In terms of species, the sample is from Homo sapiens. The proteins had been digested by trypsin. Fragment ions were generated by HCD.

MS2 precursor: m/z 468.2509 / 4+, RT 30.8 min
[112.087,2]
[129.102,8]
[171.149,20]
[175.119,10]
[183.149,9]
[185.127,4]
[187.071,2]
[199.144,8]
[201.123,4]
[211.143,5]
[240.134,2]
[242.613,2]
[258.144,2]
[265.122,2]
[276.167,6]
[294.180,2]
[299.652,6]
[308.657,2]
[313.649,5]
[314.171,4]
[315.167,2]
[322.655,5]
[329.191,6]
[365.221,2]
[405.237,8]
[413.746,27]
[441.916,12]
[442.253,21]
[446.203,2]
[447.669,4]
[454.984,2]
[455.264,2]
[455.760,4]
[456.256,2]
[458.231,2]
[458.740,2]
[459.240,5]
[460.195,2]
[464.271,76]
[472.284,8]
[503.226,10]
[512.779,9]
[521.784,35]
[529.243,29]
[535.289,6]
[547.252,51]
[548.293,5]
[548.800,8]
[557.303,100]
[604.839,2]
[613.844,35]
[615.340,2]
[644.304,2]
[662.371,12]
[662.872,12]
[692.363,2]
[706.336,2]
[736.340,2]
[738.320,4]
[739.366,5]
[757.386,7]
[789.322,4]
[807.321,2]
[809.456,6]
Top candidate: KEMGTPLADTPTRPVTR (confident, 99%)
Modified residues: none
Elemental formula: C79H136N24O26S
Theoretical neutral mass: 1868.9778 Da
Explained intensity: 78%
From protein: Dihydropyrimidinase-related protein 5 (DPYSL5, Q9BPU6)
Protein positions: 505-521
Precursor neutral mass: 1868.974 Da
Peak assignments: 112.087 = Imm-R-NH3 | 175.119 = y1 | 183.149 = int(PL-CO) | 185.127 = int(LA) | 187.071 = int(AD) | 201.123 = int(VT) | 211.143 = int(PL) | 240.134 = b2-H2O | 258.144 = b2 | 265.122 = b5-H2O²⁺ | 276.167 = y2 | 313.649 = b6-H2O²⁺ | 322.655 = b6²⁺ | 365.221 = y6²⁺ | 405.237 = y7-NH3²⁺ | 413.746 = y7²⁺ | 441.916 = y12³⁺ | 446.203 = b4 | 455.264 = y4-NH3 | 455.760 = y8-NH3²⁺ | 456.256 = int(TPTR) | 464.271 = y8²⁺ | 472.284 = y4 | 512.779 = y9-H2O²⁺ | 521.784 = y9²⁺ | 529.243 = b5-H2O | 547.252 = b5 | 548.293 = y10-H2O²⁺ | 557.303 = y10²⁺ | 604.839 = y11-H2O²⁺ | 613.844 = y11²⁺ | 644.304 = b6 | 662.371 = y12²⁺ | 662.872 = y12²⁺ isotope | 757.386 = b7 | 809.456 = y7-NH3